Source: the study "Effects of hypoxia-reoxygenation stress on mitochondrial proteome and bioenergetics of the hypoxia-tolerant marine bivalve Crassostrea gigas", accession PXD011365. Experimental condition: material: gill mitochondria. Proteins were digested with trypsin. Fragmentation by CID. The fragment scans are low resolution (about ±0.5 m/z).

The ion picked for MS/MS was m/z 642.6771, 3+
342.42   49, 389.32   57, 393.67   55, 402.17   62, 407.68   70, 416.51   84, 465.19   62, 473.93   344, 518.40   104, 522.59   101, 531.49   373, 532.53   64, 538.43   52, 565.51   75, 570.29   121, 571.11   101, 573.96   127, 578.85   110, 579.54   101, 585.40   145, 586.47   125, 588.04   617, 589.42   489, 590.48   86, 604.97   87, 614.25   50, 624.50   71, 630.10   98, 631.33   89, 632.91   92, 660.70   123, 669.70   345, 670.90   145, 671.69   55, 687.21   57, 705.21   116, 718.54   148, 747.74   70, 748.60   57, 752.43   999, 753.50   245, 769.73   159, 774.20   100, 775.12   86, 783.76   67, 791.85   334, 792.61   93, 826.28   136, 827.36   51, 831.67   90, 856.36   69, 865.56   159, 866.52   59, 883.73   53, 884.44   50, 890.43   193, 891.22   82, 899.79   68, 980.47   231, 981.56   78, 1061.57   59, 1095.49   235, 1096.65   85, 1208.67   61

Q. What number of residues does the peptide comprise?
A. Peptide length = 16 residues.

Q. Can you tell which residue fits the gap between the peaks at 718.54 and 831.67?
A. The gap equals 113.13 and corresponds to leucine or isoleucine (L/I), which has a residue mass of 113.08.

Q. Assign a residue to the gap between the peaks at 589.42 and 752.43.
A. The interval measures 163.01 and matches tyrosine (Y), residue mass 163.06.

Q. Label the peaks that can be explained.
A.
389.32: y3
518.40: y4
589.42: y5
752.43: y6
865.56: y7
980.47: y8
1095.49: y9
1208.67: y10
604.97: y10(2+)
899.79: y15(2+)
718.54: b6
831.67: b7
416.51: b7(2+)
473.93: b8(2+)
1061.57: b9
531.49: b9(2+)
588.04: b10(2+)
669.70: b11(2+)
705.21: b12(2+)
769.73: b13(2+)
826.28: b14(2+)
522.59: b9-H2O(2+)
890.43: b15(2+) or y15-H2O(2+)
590.48: y5 M+1
753.50: y6 M+1
866.52: y7 M+1
981.56: y8 M+1
1096.65: y9 M+1

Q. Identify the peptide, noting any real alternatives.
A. KKFQSVIDDLYAEIEK
Reliability: 99%
Alternatives: none

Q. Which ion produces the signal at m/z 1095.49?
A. m/z 1095.49 is y9: the last 9 residues (DDLYAEIEK), charge 1+.

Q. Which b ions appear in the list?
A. b6, b7, b8, b9, b10, b11, b12, b13 and b14.

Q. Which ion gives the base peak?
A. The peak at m/z 752.43 comes from y6, that is, the last 6 residues (YAEIEK), charge 1+.

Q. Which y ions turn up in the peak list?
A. y3, y4, y5, y6, y7, y8, y9, y10 and y15.